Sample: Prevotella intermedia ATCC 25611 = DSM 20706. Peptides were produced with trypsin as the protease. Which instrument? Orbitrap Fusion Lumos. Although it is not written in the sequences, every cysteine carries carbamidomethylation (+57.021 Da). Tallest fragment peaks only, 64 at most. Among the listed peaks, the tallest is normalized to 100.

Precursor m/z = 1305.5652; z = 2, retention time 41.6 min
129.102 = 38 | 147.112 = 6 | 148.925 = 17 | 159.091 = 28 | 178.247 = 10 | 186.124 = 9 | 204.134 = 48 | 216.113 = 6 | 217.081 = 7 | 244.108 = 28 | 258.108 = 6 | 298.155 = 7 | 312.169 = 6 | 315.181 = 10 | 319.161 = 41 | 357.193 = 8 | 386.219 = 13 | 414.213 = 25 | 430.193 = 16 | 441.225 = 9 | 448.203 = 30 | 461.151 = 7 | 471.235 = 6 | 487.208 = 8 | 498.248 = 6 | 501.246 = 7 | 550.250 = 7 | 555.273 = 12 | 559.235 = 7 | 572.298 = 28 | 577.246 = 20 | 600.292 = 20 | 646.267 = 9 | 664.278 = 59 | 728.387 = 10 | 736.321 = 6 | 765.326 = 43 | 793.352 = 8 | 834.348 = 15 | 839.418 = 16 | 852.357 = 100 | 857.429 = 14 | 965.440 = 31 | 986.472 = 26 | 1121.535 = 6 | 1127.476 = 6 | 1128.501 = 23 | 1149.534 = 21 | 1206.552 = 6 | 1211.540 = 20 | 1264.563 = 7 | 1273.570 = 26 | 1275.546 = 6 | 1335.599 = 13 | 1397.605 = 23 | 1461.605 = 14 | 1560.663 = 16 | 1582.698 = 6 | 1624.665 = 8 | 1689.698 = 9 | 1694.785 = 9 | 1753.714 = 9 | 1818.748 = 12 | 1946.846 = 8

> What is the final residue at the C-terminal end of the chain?
Lysine (K)

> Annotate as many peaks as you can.
147.112	y1 +K
204.134	y2 +G
319.161	y3 +D
448.203	y4 +E
577.246	y5 +E
664.278	y6 +S
765.326	y7 +T
852.357	y8 +S
965.440	y9 +L
1128.501	y10 +Y
1275.546	y11 +M(+15.99)
1461.605	y13 +GE
1624.665	y14 +Y
1753.714	y15 +E
1127.476	y19^2
244.108	b2 +WG
357.193	b3 +L
414.213	b4 +G
600.292	b5 +W
728.387	b6 +K
857.429	b7 +E
986.472	b8 +E
1149.534	b9 +Y
1206.552	b10 +G
1335.599	b11 +E
1946.846	b16
129.102	y1-18
186.124	y2-18
430.193	y4-18
559.235	y5-18
646.267	y6-18
834.348	y8-18
1211.540	y11-64
1397.605	y13-64
1560.663	y14-64
1818.748	y16-64
839.418	b7-18
1694.785	b14-64
216.113	a2
386.219	a4
572.298	a5
1121.535	a9
1273.570	p-64^2
217.081	internal SE
315.181	internal WK
461.151	internal SEED
501.246	internal GWKE
550.250	internal KEEY
159.091	immonium W

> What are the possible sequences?
#1 WGLGWKEEYGEM(+15.99)YLSTSEEDGK (confidence 0.98)